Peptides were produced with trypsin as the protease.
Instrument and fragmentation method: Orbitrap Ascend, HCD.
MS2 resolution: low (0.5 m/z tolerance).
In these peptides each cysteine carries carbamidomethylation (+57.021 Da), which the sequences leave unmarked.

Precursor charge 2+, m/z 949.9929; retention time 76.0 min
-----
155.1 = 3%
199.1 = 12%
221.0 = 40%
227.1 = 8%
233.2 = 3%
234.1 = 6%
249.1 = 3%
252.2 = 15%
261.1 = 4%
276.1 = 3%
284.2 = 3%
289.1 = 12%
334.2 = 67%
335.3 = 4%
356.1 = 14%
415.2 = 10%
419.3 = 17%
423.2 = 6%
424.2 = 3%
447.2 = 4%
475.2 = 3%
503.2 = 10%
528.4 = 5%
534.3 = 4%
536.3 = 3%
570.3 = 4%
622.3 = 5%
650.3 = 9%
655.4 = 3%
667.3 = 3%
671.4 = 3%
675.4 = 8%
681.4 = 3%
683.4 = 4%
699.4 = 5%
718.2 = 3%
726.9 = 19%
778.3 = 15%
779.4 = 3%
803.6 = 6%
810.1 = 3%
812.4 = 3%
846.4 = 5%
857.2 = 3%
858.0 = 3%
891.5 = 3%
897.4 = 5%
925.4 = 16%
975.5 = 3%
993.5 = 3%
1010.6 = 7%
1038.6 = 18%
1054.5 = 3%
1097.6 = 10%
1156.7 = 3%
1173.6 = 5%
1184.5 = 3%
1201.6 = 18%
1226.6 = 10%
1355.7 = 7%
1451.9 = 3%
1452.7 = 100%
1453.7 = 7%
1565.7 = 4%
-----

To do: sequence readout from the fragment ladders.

Taking the precursor at m/z 949.9929 with its charge of 2+, we get a neutral mass of 1897.971 Da.

y-ion ladder, read starting at the C-terminus, from H2O plus a proton (19.018):
y? 155.1: +136.1 = a gap that this step does not resolve
y? 252.2: +97.1 = P
y? 415.2: +163.0 = Y
y? 528.4: +113.2 = L/I
y? 675.4: +147.0 = F
y? 803.6: +128.2 = K/Q
y? 1097.6: +294.0 = maybe F + F, or F + M(+15.99), or M + Y, or M(+15.99) + M(+15.99); order not shown
y? 1226.6: +129.0 = E
y? 1355.7: +129.1 = E
y? 1452.7: +97.0 = P
y? 1565.7: +113.0 = L/I
Between the last y ion and the whole peptide (MH+): 333.3 = maybe F + W, or M(+15.99) + W; order not shown

b series, read from the N-terminus, starting from a proton (1.007):
b2 221.0: +220.0 = maybe G + Y; order not shown
b3 334.2: +113.2 = L/I
b4 447.2: +113.0 = L/I

What the steps support is [gap 220.0]LLPEE[gap 294.0](K/Q)FLYP[gap 136.1]; they leave the rest open. L = Leu or Ile.

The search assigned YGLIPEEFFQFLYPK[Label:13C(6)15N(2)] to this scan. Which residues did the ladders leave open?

YG accounts for the 220.0 gap (calc. 220.085).
FF accounts for the 294.0 gap (calc. 294.137).
K[Label:13C(6)15N(2)] accounts for the 136.1 gap (calc. 136.109).
Total: 1897.975 Da calculated, 1897.971 Da from the precursor.

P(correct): 0.99
Labelled peaks:
y11 1452.7
b3 334.2
b2 221.0
y11²⁺ 726.9
a4 419.3
y2 252.2
y3 415.2
y8 1097.6
y9 1226.6
y5 675.4
y10 1355.7
y11 iso1 1453.7
y6 803.6
y2-H2O 234.1
y4 528.4
b4 447.2
y12 1565.7
y1 155.1
b6-H2O 655.4